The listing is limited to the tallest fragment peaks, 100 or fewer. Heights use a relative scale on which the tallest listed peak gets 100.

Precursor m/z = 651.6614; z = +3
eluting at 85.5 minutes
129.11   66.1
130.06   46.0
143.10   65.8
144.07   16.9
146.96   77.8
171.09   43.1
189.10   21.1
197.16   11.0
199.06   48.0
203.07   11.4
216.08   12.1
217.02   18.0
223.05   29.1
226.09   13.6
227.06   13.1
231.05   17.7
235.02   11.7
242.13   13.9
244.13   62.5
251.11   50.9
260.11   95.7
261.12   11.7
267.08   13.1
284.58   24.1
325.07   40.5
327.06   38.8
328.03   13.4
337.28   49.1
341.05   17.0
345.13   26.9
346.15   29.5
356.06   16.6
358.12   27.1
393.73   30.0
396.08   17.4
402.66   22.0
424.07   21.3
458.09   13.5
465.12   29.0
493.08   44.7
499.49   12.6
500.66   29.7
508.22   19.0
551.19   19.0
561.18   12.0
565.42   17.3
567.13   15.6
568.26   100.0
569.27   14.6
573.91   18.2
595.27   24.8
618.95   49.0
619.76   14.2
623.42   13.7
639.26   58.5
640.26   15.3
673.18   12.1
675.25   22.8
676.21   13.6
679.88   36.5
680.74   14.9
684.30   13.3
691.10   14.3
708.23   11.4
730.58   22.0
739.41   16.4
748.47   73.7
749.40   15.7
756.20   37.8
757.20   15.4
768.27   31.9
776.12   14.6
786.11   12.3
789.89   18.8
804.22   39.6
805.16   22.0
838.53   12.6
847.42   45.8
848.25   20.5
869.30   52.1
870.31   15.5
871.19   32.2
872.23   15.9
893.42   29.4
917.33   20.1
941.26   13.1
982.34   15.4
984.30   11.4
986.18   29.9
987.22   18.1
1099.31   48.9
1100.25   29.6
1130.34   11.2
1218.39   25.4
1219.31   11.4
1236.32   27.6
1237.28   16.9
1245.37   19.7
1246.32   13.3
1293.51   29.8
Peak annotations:
y1 +K 146.96
y2 +L 260.11
y6 675.25
y9^2+ +AIR 508.22
y11^2+ +DD 623.42
y12^2+ +L 679.88
y13^2+ +H 748.47
y15^2+ +QL 869.30
b2 +DT 217.02
b3 +Q 345.13
b4 +L 458.09
b5 +H 595.27
b6 +L 708.23
b14^2+ 789.89
b15^2+ +D 847.42
y1-H2O 129.11
b2-H2O 199.06
b3-H2O 327.06
a2 189.10
y13^3+ or y9-H2O^2+ 499.49
Top hit: DTQLHLDDAIRGQDDLK
Confidence in the match: very high, 99%
Mods: none; Chemical formula: C81H133N25O31; Monoisotopic mass: 1951.9599 Da; Protein's organism: Homo sapiens; Residues the ladder does not order: D1-T2, A9-R11, G12-D14

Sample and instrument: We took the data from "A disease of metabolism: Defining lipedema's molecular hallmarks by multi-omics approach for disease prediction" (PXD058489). Sample from Homo sapiens. Experimental condition: run type: fraction series; material: subcutaneous adipose tissue; fraction: gel slice 1. Peptides were produced with trypsin as the protease. The mass spectrometer was Orbitrap Fusion Lumos. MS2 resolution: low (0.5 m/z tolerance).